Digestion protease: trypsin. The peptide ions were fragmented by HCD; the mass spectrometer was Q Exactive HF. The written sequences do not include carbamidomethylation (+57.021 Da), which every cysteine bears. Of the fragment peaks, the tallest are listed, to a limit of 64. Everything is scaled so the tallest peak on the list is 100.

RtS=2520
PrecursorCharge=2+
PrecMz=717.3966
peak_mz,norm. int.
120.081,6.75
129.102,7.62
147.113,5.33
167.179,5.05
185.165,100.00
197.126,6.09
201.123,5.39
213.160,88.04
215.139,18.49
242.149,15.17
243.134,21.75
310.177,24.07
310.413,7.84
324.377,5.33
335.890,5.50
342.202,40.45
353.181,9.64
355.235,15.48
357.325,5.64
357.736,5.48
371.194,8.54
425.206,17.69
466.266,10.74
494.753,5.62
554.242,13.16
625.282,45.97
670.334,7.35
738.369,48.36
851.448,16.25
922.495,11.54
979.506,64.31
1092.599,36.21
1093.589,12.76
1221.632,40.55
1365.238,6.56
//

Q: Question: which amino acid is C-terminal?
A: Lysine, symbol K.

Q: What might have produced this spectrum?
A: VLELGAIIAEDYK
Confidence in the match: confident, 99%

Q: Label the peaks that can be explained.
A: y1-H2O at 129.102; y1 at 147.113; a2 at 185.165; b2 at 213.160; int LE-CO at 215.139; int LGA at 242.149; int LE at 243.134; y2 at 310.177; b3 at 342.202; int LGAI at 355.235; int ELGA at 371.194; y3 at 425.206; y4 at 554.242; y5 at 625.282; y6 at 738.369; y7 at 851.448; y8 at 922.495; y9 at 979.506; y10 at 1092.599; y11 at 1221.632

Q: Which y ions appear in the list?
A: y1, y2, y3, y4, y5, y6, y7, y8, y9, y10 and y11.

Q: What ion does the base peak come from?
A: Peak m/z 185.165 -> a2: the first 2 residues (VL), charge 1+, minus CO.

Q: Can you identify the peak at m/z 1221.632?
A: m/z 1221.632 represents y11, namely the last 11 residues (ELGAIIAEDYK), charge 1+.